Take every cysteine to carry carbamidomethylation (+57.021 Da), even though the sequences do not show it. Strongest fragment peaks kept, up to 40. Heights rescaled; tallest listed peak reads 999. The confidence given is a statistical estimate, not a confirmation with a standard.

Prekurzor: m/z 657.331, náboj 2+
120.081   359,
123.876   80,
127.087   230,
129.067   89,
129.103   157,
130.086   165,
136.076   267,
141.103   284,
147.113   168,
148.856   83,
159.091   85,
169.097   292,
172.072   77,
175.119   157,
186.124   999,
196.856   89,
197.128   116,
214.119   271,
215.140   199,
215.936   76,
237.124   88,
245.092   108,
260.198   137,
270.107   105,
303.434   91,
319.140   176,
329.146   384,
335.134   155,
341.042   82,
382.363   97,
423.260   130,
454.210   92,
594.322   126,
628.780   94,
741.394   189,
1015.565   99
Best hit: NVDMIFGNYLK
Confidence: almost certain, 99%
Could also be: none in contention
Modifications: none
Molecular formula: C60H92N14O17S
Calculated monoisotopic mass: 1312.6486 Da
Bond coverage: 7 of 10
Source protein: O antigen biosynthesis protein (PMI3197, B4F153)
Taxon: Proteus mirabilis
Order not fixed by the main ion series: N1-V2, M4-I5, G7-N8
Fragment annotation: Imm-F (120.081), y_1-H2O (129.103), y_1-NH3 (130.086), Imm-Y (136.076), y_1 (147.113), int(GN) (172.072), a_2 (186.124), b_2 (214.119), y_2 (260.198), int(FGN) (319.140), b_3 (329.146), int(GNY) (335.134), y_3 (423.260), y_5 (594.322), y_6 (741.394)

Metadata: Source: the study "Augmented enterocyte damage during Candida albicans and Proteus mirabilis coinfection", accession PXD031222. The study covers Candida albicans and Proteus mirabilis HI4320. Conditions of this sample: strain: HI4320; medium: KBM cell culture medium; treatment: none (unconditioned medium); time: 5 h. The protease used was trypsin. Spectrometer: Q Exactive HF.